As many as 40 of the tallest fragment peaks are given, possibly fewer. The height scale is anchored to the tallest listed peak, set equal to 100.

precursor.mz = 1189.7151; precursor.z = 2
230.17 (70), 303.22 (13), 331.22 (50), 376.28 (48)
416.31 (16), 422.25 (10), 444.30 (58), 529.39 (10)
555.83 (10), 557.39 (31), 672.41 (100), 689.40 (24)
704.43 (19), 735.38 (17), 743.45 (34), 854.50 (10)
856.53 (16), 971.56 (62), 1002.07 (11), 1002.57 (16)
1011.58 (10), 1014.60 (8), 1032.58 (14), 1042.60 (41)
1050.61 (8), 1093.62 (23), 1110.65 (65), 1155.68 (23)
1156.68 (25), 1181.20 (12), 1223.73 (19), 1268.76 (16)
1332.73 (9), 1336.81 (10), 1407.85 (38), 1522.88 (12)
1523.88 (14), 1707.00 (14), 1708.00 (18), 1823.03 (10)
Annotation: 672.41 is b4+, 230.17 is intact tag, 1110.65 is y8+, 971.56 is b7+, 444.30 is b2+, 331.22 is b1+, 376.28 is y1+, 1042.60 is b8+, 1407.85 is y11+, 743.45 is b5+, 557.39 is b3+, 1156.68 is b9+ isotope, 689.40 is y4+, 1093.62 is y8-NH3+, 1155.68 is b9+, 1223.73 is y9+, 704.43 is y11++, 1708.00 is y14+ isotope, 1268.76 is b10+, 416.31 is a2+, 856.53 is b6+, 1002.57 is b17++ isotope, 1523.88 is y12+ isotope, 1707.00 is y14+, 303.22 is a1+, 1181.20 is parent-NH3++, 1522.88 is y12+, 1002.07 is b17++, 422.25 is internal PPAR, 1336.81 is y10+, 529.39 is a3+, 1014.60 is a8+
Putative IDs:
- [TMT6plex]-TLIDALDAILPPARPTDK[TMT6plex] (90%)
Modifications: a TMT 6/10/11-plex tag on the N-terminus and a TMT 6/10/11-plex tag on K18
Formula: C102[13C]8H186N24[15N]2O31
Calculated monoisotopic mass: 2377.3986 Da
Precursor mass error: +7.1 ppm
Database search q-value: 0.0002
Source protein: Elongation factor 1-alpha 1 (eEF1alpha1, P08736)
Protein positions: 227-244
Order taken from the database: P11-R14, P15-D17

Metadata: organism=Drosophila melanogaster. The sample: run type: fraction series; strain: w1118; material: thorax (skeletal muscle), male; mixed conditions: age 1 week and 8 weeks; fraction: 14. Digestion enzyme: trypsin. MS2 spectra: HCD, acquired on Orbitrap Fusion.